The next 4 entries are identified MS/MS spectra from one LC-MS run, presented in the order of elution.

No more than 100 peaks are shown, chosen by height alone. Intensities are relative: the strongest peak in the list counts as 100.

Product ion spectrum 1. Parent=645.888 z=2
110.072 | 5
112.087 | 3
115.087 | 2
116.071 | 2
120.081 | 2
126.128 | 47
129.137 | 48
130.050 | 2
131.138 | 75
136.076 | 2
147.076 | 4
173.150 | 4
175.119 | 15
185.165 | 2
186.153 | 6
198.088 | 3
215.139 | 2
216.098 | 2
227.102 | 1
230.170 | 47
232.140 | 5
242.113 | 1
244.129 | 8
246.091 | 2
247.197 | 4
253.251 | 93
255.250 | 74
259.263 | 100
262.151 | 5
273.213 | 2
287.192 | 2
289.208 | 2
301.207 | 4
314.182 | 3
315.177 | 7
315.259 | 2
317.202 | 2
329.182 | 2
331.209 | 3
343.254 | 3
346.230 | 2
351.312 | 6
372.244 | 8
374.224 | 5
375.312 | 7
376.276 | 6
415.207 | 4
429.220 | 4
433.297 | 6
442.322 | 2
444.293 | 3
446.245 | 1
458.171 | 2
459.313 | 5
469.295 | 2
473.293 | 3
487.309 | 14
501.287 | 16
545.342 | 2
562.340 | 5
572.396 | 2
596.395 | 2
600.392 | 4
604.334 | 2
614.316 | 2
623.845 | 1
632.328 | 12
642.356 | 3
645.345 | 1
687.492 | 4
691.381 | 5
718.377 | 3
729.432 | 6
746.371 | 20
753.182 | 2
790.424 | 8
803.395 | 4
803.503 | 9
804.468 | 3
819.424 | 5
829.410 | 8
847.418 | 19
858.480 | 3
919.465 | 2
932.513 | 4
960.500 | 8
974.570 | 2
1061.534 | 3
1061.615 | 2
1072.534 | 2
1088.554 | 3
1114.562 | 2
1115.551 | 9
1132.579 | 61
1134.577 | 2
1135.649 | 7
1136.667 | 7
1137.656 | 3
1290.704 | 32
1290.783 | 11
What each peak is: 376.28: y1 +K[+229.1629], 433.30: y2 +G, 562.34: y3 +E, 691.38: y4 +E, 804.47: y5 +I, 974.57: y7 +GL, 317.20: b1 +[+229.1629]-S, 374.22: b2 +G, 487.31: b3 +L, 600.39: b4 +I, 729.43: b5 +E, 858.48: b6 +E, 469.30: b3-H2O, 289.21: a1, 346.23: a2, 459.31: a3, 572.40: a4, 230.17: whole tag, 126.13: reporter, 129.14: reporter, 131.14: reporter
Leading candidate: [+229.1629]-SGLIEEGK[+229.1629] [good, 90%]
Calculated monoisotopic mass: 1289.7597 Da
Measured neutral mass: 1289.761 Da
Order not shown by the fragments: none

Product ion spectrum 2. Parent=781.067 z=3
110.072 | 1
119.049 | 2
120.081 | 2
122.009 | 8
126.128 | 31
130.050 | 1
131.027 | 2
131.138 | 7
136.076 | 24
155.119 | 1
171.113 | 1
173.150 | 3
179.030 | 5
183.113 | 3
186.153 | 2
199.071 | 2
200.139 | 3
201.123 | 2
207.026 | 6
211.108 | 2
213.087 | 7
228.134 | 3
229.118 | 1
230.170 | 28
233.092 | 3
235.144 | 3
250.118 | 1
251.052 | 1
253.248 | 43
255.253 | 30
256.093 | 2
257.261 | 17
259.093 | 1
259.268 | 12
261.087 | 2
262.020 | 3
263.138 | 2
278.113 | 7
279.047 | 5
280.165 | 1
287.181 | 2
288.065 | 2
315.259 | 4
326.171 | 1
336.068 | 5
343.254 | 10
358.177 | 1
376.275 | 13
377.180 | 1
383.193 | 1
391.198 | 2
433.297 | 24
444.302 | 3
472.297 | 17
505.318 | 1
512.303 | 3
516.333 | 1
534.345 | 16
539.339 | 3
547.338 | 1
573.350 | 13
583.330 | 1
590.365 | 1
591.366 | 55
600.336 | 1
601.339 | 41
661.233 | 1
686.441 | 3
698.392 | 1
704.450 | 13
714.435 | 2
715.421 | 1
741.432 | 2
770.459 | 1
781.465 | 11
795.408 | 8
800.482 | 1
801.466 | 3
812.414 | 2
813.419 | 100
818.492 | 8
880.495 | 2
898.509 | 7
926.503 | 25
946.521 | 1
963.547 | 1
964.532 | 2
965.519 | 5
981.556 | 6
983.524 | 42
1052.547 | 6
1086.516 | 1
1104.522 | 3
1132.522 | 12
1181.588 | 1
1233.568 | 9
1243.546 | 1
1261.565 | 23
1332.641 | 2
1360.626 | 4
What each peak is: 376.28: y1 +K[+229.1629], 433.30: y2 +G, 534.35: y3 +T, 591.37: y4 +G, 704.45: y5 +L, 818.49: y6 +N, 981.56: y7 +Y, 343.25: b1 +[+229.1629]-L, 472.30: b2 +E, 601.34: b3 +E, 698.39: b4 +P, 813.42: b5 +D, 926.50: b6 +I, 983.52: b7 +G, 1132.52: b8 +C[+45.9877], 1261.57: b9 +E, 1360.63: b10 +V, 516.33: y3-H2O, 287.18: y4-H2O++, 686.44: y5-H2O, 800.48: y6-H2O, 801.47: y6-NH3, 963.55: y7-H2O, 964.53: y7-NH3, 583.33: b3-H2O, 795.41: b5-H2O, 965.52: b7-H2O, 1243.55: b9-H2O, 315.26: a1, 444.30: a2, 898.51: a6, 1104.52: a8, 1233.57: a9, 1332.64: a10, 171.11: int(IG), 179.03: int(GC[+45.9877]-CO), 200.14: int(NL-CO), 201.12: int(DI-CO), 207.03: int(GC[+45.9877]), 213.09: int(PD), 228.13: int(NL), 229.12: int(DI), 235.14: int(VY-CO), 250.12: int(YN-CO), 251.05: int(C[+45.9877]E-CO), 259.09: int(EE), 263.14: int(VY), 278.11: int(YN), 279.05: int(C[+45.9877]E), 326.17: int(PDI), 336.07: int(GC[+45.9877]E), 377.18: int(VYN), 383.19: int(PDIG), 391.20: int(YNL), 661.23: int(PDIGC[+45.9877]E), 136.08: imm. Y, 230.17: whole tag, 126.13: reporter, 131.14: reporter
Leading candidate: [+229.1629]-LEEPDIGC[+45.9877]EVYNLGTGK[+229.1629] [good, 90%]
Measured neutral mass: 2340.179 Da

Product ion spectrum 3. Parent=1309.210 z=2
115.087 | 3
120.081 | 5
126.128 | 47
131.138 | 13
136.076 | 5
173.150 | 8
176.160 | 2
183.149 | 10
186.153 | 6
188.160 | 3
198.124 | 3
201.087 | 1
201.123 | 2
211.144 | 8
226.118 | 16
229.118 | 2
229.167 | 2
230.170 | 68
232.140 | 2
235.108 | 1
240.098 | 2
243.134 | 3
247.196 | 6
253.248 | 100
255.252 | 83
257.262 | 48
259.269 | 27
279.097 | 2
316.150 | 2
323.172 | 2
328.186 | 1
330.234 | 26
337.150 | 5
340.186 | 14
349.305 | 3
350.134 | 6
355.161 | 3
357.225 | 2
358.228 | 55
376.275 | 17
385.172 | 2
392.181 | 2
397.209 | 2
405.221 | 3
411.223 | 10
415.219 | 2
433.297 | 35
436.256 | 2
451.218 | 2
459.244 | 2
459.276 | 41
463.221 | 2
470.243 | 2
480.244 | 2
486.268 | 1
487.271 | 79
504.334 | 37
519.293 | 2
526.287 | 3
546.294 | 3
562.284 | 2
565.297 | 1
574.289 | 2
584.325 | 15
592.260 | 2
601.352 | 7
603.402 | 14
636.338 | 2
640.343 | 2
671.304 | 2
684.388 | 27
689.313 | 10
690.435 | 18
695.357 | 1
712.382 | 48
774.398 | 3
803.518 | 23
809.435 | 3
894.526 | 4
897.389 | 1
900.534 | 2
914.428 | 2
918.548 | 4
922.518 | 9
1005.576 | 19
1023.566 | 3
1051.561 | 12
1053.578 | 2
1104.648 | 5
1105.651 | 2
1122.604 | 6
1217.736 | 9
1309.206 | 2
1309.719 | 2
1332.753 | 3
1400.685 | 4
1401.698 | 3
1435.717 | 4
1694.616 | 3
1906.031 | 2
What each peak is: 376.28: y1 +K[+229.1629], 433.30: y2 +G, 504.33: y3 +A, 603.40: y4 +V, 690.44: y5 +S, 803.52: y6 +L, 918.55: y7 +D, 1005.58: y8 +S, 1104.65: y9 +V, 1217.74: y10 +L, 1332.75: y11 +D, 1906.03: y16, 358.23: b1 +[+229.1629]-Q, 487.27: b2 +E, 584.33: b3 +P, 712.38: b4 +Q, 809.44: b5 +P, 922.52: b6 +L, 1051.56: b7 +E, 1122.60: b8 +A, 1400.69: b10 +YD, 900.53: y7-H2O, 470.24: b2-NH3, 695.36: b4-NH3, 330.23: a1, 459.28: a2, 684.39: a4, 894.53: a6, 1023.57: a7, 1309.21: p++, 183.15: int(PL-CO), 198.12: int(PQ-CO), 201.09: int(EA), 201.12: int(LS), 211.14: int(PL), 226.12: int(PQ), 229.12: int(DL), 235.11: int(AY), 243.13: int(LE), 279.10: int(YD), 316.15: int(SDL), 323.17: int(PQP), 328.19: int(DLV), 337.15: int(EPQ-H2O), 340.19: int(PLE), 350.13: int(AYD), 355.16: int(EPQ), 392.18: int(YDL), 411.22: int(PLEA), 415.22: int(DLVS), 436.26: int(PQPL), 463.22: int(AYDL), 565.30: int(PQPLE), 574.29: int(PLEAY), 636.34: int(PQPLEA), 689.31: int(PLEAYD), 136.08: imm. Y, 230.17: whole tag, 126.13: reporter, 131.14: reporter, 1105.65: y9 iso1, 1309.72: p++ iso1, 1401.70: b10 iso1
Leading candidate: [+229.1629]-QEPQPLEAYDLVSDLSVAGK[+229.1629] [firm, 99%]
Calculated monoisotopic mass: 2616.4052 Da
Measured neutral mass: 2616.405 Da
Order not shown by the fragments: none

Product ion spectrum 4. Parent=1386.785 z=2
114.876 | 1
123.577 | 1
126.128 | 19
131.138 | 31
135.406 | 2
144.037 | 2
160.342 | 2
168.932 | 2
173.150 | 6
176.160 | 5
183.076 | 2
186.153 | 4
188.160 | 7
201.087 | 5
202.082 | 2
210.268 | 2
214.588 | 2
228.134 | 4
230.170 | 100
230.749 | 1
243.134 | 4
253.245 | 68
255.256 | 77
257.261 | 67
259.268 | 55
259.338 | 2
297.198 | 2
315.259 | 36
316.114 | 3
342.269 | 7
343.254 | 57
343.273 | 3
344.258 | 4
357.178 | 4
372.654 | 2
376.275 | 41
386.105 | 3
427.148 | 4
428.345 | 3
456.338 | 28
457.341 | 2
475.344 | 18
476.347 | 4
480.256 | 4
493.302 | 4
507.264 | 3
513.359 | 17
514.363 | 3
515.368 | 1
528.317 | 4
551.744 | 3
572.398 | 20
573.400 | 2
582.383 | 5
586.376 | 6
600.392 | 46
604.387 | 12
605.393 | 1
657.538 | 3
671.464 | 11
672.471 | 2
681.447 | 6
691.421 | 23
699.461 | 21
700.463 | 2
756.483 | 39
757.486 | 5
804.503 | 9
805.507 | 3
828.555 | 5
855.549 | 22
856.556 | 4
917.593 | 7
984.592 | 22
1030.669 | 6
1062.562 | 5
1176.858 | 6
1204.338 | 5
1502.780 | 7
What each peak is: 376.28: y1 +K[+229.1629], 475.34: y2 +V, 604.39: y3 +E, 691.42: y4 +S, 804.50: y5 +L, 917.59: y6 +L, 1030.67: y7 +L, 343.25: b1 +[+229.1629]-I, 456.34: b2 +L, 513.36: b3 +G, 600.39: b4 +S, 699.46: b5 +V, 756.48: b6 +G, 855.55: b7 +V, 984.59: b8 +E, 586.38: y3-H2O, 582.38: b4-H2O, 681.45: b5-H2O, 315.26: a1, 428.35: a2, 572.40: a4, 671.46: a5, 183.08: int(EA-H2O), 201.09: int(EA), 202.08: int(SN), 228.13: int(NI), 243.13: int(IE), 316.11: int(AED), 357.18: int(NIE), 230.17: whole tag, 126.13: reporter, 131.14: reporter, 344.26: b1 iso1, 457.34: b2 iso1, 476.35: y2 iso1, 514.36: b3 iso1, 515.37: b3 iso2, 573.40: a4 iso1, 605.39: y3 iso1, 672.47: a5 iso1, 700.46: b5 iso1, 757.49: b6 iso1, 805.51: y5 iso1, 856.56: b7 iso1
Leading candidate: [+229.1629]-ILGSVGVEAEDSNIELLLSEVK[+229.1629] [firm, 99%]
Calculated monoisotopic mass: 2771.5574 Da
Measured neutral mass: 2771.555 Da
Order not shown by the fragments: A9-E15

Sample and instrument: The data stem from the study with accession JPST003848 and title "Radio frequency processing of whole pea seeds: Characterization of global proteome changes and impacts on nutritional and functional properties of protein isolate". Organism(s): Lathyrus oleraceus subsp. oleraceus. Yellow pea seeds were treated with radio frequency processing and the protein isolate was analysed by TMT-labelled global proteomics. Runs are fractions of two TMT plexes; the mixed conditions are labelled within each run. Digestion: trypsin. MS used: Q Exactive.